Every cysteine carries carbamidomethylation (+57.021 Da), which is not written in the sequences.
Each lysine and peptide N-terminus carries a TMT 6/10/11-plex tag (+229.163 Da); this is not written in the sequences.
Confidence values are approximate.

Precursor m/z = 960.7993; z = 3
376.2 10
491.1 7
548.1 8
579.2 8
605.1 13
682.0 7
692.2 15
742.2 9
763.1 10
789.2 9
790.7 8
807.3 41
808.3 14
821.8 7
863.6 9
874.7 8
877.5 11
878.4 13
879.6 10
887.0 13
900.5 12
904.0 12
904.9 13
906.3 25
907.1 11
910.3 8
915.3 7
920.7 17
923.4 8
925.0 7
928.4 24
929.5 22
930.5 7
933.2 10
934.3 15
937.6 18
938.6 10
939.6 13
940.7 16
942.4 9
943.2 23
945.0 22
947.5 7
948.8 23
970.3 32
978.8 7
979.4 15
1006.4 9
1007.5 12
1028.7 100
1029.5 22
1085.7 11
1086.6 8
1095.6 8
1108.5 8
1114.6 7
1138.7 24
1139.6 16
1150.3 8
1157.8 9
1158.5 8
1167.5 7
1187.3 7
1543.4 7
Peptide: YWPSLASEDTYTETTVDSGGDK (very strong, 99%)
Modified residues: only the fixed ones
Precursor error: +0.2 ppm
Explained intensity: 45%
Bond coverage: 12 of 21
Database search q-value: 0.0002
Fragment ions: 376.2 (y1), 491.1 (y2), 548.1 (y3), 579.2 (b2), 605.1 (y4), 692.2 (y5), 742.2 (y12-H2O 2+), 763.1 (b4), 789.2 (y6-H2O), 807.3 (y6), 808.3 (y6 isotope), 887.0 (b13 2+), 906.3 (y7), 907.1 (y7 isotope), 928.4 (b14-H2O 2+), 937.6 (b14 2+), 947.5 (b6), 978.8 (b15-H2O 2+), 1006.4 (a7), 1007.5 (y8), 1028.7 (b16-H2O 2+), 1108.5 (y9), 1138.7 (b18 2+)

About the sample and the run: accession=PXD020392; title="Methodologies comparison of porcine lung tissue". Taxon: Sus scrofa domesticus. Lung proteins extracted by boiling in SDS/NP-40 lysis buffer, BCA and in-gel quantitation, TMT 11-plex labelling, peptide fractionation, Orbitrap LC-MS with MS2, SPS-MS3 or RTS-MS3 acquisition. Recorded for this sample: material: lung tissue; tmt mix: control and hydrogen sulfide inhalation lung samples; fraction: fraction 4. The proteins had been digested by trypsin. Instrument: Orbitrap Fusion Lumos, CID. Fragments were measured at unit resolution, so match them within 0.5 m/z.